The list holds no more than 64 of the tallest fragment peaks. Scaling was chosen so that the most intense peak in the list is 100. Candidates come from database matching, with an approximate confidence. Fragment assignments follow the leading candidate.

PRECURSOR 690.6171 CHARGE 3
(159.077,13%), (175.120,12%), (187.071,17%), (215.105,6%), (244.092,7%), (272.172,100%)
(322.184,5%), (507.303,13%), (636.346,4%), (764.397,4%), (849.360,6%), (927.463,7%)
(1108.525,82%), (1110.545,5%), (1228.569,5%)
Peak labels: 175.120 = y1 | 322.184 = y2 | 507.303 = y4 | 636.346 = y5 | 764.397 = y6 | 927.463 = y7 | 849.360 = y14^2+ | 187.071 = b2 | 244.092 = b3 | 1228.569 = y10-CH4SO | 159.077 = a2
Shortlist:
1. ADGESC[Carbamidomethyl]SASM[Oxidation]MYQEGKFR | 0.55
2. ADGESC[Carbamidomethyl]SASMM[Oxidation]YQEGKFR | 0.45
Neutral mass: 2068.829 Da

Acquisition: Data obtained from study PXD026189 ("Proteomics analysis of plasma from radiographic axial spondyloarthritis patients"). In terms of species, the sample is from Homo sapiens. Conditions of this sample: material: depleted plasma; treatment: adalimumab; clinical group: axial spondyloarthritis, responder. Cleaved with trypsin. Instrument = Q Exactive HF.